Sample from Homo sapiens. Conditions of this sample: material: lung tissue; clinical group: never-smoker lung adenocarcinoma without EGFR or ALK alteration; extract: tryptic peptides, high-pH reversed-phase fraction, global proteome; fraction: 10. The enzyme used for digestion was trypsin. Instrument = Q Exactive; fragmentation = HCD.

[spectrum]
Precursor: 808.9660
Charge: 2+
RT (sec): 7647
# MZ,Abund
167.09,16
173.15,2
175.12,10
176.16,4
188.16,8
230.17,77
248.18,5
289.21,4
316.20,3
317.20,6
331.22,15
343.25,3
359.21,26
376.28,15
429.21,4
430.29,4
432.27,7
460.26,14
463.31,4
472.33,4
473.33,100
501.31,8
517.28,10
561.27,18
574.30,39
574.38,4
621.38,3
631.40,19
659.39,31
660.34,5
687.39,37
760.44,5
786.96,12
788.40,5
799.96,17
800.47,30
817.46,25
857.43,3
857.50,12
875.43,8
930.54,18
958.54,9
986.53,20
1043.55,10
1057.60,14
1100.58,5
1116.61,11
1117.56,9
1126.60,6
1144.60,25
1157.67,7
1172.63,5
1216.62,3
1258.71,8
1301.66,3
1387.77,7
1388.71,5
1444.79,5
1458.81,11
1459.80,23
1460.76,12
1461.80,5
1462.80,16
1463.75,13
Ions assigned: y1 (376.28), y2 (473.33), y3 (574.38), y4 (631.40), y5 (760.44), y6 (817.46), y7 (930.54), y10 (1157.67), y11 (1258.71), b1 (359.21), b2 (460.26), b3 (517.28), b4 (574.30), b5 (687.39), b6 (800.47), b7 (857.50), b8 (986.53), b9 (1043.55), b10 (1144.60), b10-H2O (1126.60), a1 (331.22), a2 (432.27), a5 (659.39), a10 (1116.61), precursor-H2O 2+ (799.96), intact tag (230.17)
Candidates, best first: {"[TMT6plex]-ETGGILGEGTPK[TMT6plex]": 0.99}
Calculated monoisotopic mass: 1615.9187 Da
Error: -0.8 ppm
Intensity explained: 68%
From protein: Chloride channel CLIC-like protein 1 (CLCC1, Q96S66)
Taxon: Homo sapiens
Neutral mass: 1615.917 Da
Apparently also in the isolation window: [TMT6plex]-SEDVQSIEVQVR (2+), giving y1 (175.12), y4 (501.31), b3 (561.27), b4 (660.34), b5 (788.40), b6 (875.43), y8 (958.54), y9 (1057.60), b8 (1117.56), y10 (1172.63), b9 (1216.62), y11 (1301.66)